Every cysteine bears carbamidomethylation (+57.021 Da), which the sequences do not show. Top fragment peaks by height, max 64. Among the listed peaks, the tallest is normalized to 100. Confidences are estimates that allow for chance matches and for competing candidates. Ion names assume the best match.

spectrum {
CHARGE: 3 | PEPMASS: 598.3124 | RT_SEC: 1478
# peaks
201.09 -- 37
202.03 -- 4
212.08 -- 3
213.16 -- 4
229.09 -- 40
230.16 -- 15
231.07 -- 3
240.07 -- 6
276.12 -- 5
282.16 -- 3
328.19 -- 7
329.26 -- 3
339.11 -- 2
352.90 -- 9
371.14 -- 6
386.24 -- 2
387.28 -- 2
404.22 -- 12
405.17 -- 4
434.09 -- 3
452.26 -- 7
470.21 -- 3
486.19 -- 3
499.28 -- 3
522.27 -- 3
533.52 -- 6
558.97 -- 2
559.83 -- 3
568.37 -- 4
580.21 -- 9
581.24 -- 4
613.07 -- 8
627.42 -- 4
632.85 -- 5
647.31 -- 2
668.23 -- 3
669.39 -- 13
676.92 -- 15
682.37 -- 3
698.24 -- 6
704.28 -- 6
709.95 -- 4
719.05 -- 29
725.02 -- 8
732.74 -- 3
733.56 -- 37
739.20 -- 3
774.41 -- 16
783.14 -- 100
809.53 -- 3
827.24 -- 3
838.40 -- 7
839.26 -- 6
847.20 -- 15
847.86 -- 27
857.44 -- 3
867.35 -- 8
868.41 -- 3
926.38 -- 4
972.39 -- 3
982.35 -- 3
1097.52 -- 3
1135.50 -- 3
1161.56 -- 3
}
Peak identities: {"y3 +TRK": 404.22, "y5 +NE": 647.31, "y6 +G": 704.28, "y6++": 352.90, "y7 +Y": 867.35, "y7++": 434.09, "y8 +D": 982.35, "y9 +D": 1097.52, "y10++ +R": 627.42, "y11++ +V": 676.92, "y12++ +I": 733.56, "y13++ +V": 783.14, "y14++ +E": 847.86, "b2 +VE": 229.09, "b3 +V": 328.19, "b8": 926.38, "y3-H2O": 386.24, "a2": 201.09, "y3 M+1": 405.17, "y7 M+1": 868.41}
Peptide call: VEVIVRDDYGNETRK
Estimated probability: 99%
Modified residues: none
Theoretical neutral mass: 1791.9115 Da
Precursor mass error: +2.1 ppm
Bonds covered: 11 of 14
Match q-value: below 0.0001
Taxon: Bacillus subtilis

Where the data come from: Sample organism: Bacillus subtilis subsp. subtilis NCIB 3610 = ATCC 6051 = DSM 10. The sample: strain: NCIB 3610; material: pellicle biofilm cells; time: 28 h. Enzyme: trypsin. How were the ions fragmented? By HCD. Fragment m/z values are accurate only to about 0.5.